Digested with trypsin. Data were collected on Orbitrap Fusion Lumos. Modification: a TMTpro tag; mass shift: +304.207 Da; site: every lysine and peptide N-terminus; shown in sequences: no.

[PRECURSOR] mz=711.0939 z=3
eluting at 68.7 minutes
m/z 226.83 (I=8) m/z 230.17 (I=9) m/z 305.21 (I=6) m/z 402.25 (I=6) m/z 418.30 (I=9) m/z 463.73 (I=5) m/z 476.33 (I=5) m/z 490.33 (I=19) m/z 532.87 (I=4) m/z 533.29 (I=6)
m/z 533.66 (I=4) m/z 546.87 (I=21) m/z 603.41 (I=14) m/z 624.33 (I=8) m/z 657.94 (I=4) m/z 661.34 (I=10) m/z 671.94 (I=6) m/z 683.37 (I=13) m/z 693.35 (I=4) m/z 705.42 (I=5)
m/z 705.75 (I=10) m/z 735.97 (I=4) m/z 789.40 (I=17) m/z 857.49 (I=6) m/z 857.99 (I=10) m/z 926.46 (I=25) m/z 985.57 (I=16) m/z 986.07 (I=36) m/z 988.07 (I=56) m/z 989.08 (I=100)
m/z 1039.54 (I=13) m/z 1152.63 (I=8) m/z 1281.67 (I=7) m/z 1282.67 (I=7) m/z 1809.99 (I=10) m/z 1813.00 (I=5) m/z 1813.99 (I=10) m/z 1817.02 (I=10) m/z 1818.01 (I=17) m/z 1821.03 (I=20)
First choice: LKEIIHQQMGGLR
Match confidence: very strong, 99%
Modifications: only the fixed ones | Calculated monoisotopic mass: 2130.2593 Da | Mass error: +0.3 ppm | Explained intensity: 39% | Neutral mass: 2130.260 Da | Order taken from the database: G10-R13
Marked peaks:
mz,ion
305.21,cleaved tag
402.25,y4
418.30,b1
463.73,y8²⁺
490.33,b3²⁺
533.29,y5
546.87,b4²⁺
603.41,b5²⁺
661.34,y6
671.94,b6²⁺
705.42,precursor-NH3³⁺
705.75,precursor-NH3³⁺ iso1
735.97,b7²⁺
789.40,y7
857.49,y12²⁺
857.99,y12²⁺ iso1
926.46,y8
1039.54,y9
1152.63,y10
1281.67,y11
1282.67,y11 iso1